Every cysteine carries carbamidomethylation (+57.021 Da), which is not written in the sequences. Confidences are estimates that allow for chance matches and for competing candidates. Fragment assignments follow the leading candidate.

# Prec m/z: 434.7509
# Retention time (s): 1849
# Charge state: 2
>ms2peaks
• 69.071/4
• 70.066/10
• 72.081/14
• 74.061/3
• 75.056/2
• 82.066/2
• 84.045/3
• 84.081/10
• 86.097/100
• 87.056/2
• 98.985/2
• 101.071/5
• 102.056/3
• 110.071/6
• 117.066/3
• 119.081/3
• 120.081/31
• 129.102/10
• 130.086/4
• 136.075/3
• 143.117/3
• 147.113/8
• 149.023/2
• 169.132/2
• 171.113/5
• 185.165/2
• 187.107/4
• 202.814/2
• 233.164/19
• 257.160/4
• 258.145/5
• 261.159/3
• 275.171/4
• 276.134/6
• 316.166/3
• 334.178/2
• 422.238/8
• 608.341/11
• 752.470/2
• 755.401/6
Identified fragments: 72.081 (Imm-V); 84.045 (Imm-Q-NH3); 84.081 (Imm-K-NH3); 86.097 (Imm-L/I); 101.071 (Imm-Q); 120.081 (Imm-F); 129.102 (y1-H2O); 130.086 (y1-NH3); 147.113 (y1); 187.107 (internal-SV); 233.164 (a2); 257.160 (y2-H2O); 258.145 (y2-NH3); 261.159 (b2); 275.171 (y2); 276.134 (internal-FQ); 316.166 (internal-FSV-H2O); 334.178 (internal-FSV); 422.238 (y3); 608.341 (y5); 755.401 (y6)
Candidates:
* IFSVFQK, 98%
Chemical formula: C43H65N9O10 | Theoretical neutral mass: 867.4854 Da | Error: +2.1 ppm | Protein's organism: Pseudoramibacter alactolyticus | Precursor neutral mass: 867.487 Da | Residues whose order the peaks leave open: S3-V4

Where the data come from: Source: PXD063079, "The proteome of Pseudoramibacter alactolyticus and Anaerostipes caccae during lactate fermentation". Species listed for the study: Anaerostipes caccae and Pseudoramibacter alactolyticus. Recorded for this sample: material: cells; time: mid-exponential phase. Cleavage enzyme: trypsin. MS instrument: Q Exactive | fragmentation: HCD.